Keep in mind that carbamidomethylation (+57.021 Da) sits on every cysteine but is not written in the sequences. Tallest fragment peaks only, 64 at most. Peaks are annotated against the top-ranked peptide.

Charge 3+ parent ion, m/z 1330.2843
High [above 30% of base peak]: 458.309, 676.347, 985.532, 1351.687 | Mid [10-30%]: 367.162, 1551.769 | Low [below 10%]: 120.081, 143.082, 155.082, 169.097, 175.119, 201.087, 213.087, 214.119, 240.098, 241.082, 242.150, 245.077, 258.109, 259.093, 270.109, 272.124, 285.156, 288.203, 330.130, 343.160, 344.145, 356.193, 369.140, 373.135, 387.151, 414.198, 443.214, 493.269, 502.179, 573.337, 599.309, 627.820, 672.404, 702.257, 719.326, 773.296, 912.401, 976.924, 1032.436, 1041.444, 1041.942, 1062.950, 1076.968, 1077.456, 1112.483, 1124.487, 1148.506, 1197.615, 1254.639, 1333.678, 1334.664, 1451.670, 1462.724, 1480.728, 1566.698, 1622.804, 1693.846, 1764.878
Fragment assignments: imm F = 120.081, int AA = 143.082, int PG = 155.082, y1 = 175.119, int EA = 201.087, int PD = 213.087, int AAA = 214.119, int EQ-H2O = 240.098, int EE-H2O = 241.082, int DE = 245.077, int EQ = 258.109, int EE = 259.093, int GPD = 270.109, int EAA = 272.124, int AAAA = 285.156, y2 = 288.203, int EEA = 330.130, int EAAA = 343.160, int DID = 344.145, int PGPD = 367.162, int EQE-H2O = 369.140, int DEQ = 373.135, int EQE = 387.151, b4 = 443.214, y4 = 458.309, y9++ = 493.269, int DEQE = 502.179, y5 = 573.337, y11++ = 599.309, y12++ = 627.820, y6 = 672.404, y13++ = 676.347, b6 = 719.326, b15++ = 912.401, b16++ = 976.924, y9 = 985.532, b17-H2O++ = 1032.436, b17++ = 1041.444, b17++ isotope = 1041.942, b18++ = 1076.968, b19++ = 1112.483, y11 = 1197.615, y12 = 1254.639, y13-H2O = 1333.678, y13-NH3 = 1334.664, y13 = 1351.687, b12 = 1451.670, y14-H2O = 1462.724, y14 = 1480.728, y15 = 1551.769, b13 = 1566.698, y16 = 1622.804, y17 = 1693.846, y18 = 1764.878
Possible identities:
  VDIDEFDENKFVDEQEEAAAAAAEPGPDPSEVDGLLR via the M+1 peak	probable, 90%
PTMs: none
Formula: C171H259N43O67
Calculated mass: 3986.8181 Da
Share of listed intensity explained: 93%
Source protein: Actin-related protein 2/3 complex subunit 5-like protein (ARPC5L, Q9BPX5)
Protein's organism: Homo sapiens

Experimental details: The specimen is from Homo sapiens. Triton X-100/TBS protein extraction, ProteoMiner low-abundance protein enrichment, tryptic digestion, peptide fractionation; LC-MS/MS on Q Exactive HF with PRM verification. The sample: material: kidney tissue; method: LC-MS/MS, Q Exactive HF. Enzyme used for proteolysis: trypsin. Fragmentation = HCD.